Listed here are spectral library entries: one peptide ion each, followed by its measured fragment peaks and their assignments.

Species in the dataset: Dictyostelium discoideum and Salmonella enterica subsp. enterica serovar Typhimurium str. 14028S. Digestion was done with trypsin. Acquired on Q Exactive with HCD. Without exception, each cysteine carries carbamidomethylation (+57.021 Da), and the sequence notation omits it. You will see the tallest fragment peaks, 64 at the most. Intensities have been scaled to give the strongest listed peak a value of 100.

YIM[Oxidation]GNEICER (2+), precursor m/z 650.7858
101.071:6.6
110.071:3.6
119.049:7.8
120.081:4.1
125.182:3.1
129.102:16.2
130.086:5.5
134.063:3.5
136.075:96.9 (Y immonium)
140.645:2.9
143.117:3.6
147.059:6.4
147.112:5.8
158.092:3.8 (y1-17)
159.111:3.5
173.128:30.8
175.119:18.3 (y1)
177.069:2.8
178.052:6.2
180.102:5.4
201.122:15.1
204.134:6.4
207.112:16.8
226.117:4.0
235.105:4.2
244.164:4.2
249.159:100.0 (a2)
254.147:5.1
261.127:4.8 (int IM[Oxidation])
261.155:7.6
277.153:19.5 (b2)
297.154:5.5
304.163:3.4 (y2)
319.105:5.2 (int M[Oxidation]GN)
323.108:3.8
359.026:7.8
376.185:4.3
424.189:6.4 (b3)
448.153:4.3
459.224:3.0
462.233:5.4
464.189:29.2 (y3)
477.227:4.1
480.709:23.5 (y8-64^2)
504.192:3.9 (y8-17^2)
512.710:15.3 (y8^2)
546.310:3.4
577.276:25.9 (y4)
590.313:6.2
610.276:5.1
618.782:3.8 (prec-64^2)
706.308:19.0 (y5)
764.360:3.5
765.345:5.8
807.358:6.5
820.350:16.5 (y6)
877.378:69.1 (y7)
933.374:4.1
960.417:56.9 (y8-64)
1024.410:47.8 (y8)
1068.511:3.7
1084.425:3.3
1088.200:3.7
Confidence: confident, 99%

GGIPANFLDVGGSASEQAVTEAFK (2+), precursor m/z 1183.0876
115.086:10.4
120.081:10.5 (F immonium)
129.102:11.6 (y1-18)
141.102:4.9 (int PA-28)
147.112:13.6 (y1)
169.097:18.8 (int PA)
186.123:5.4
228.133:9.0 (b3)
234.123:4.3 (int NF-28)
262.117:5.5 (int NF)
283.139:68.6 (int PAN)
294.179:16.2 (y2)
300.165:4.1
365.217:22.8 (y3)
375.201:6.0 (int NFL)
402.212:18.8
430.206:49.8 (int PANF)
465.244:10.7
490.227:6.0 (int NFLD)
493.239:25.5 (b6-17)
494.250:14.7
498.269:8.3
515.292:14.3
526.262:12.7
527.222:16.1
543.292:21.8 (int PANFL)
595.307:62.8 (y5)
612.314:20.4
613.303:4.8
623.276:5.3
629.336:4.7 (a7)
640.310:32.7 (b7-17)
641.303:19.4
657.328:13.7 (b7)
658.317:67.5 (int PANFLD)
694.376:18.4 (y6)
729.375:5.5
740.356:5.8
742.423:4.9
753.388:4.7 (b8-17)
757.378:15.2
765.406:15.9 (y7)
787.357:4.6
854.397:5.8
871.402:4.1
893.462:10.8 (y8)
984.492:5.3
1022.513:8.7 (y9)
1061.000:10.5 (y21-17^2)
1069.521:27.3 (y21^2)
1070.007:17.9
1070.495:5.5
1109.533:21.2 (y10)
1180.563:16.5 (y11)
1267.601:11.3 (y12)
1324.634:21.4 (y13)
1325.612:15.9
1381.654:100.0 (y14)
1383.632:14.6
1480.727:37.0 (y15)
1481.705:14.9
1595.759:38.6 (y16)
1708.785:14.7
1856.861:4.5
Confidence: confident, 99%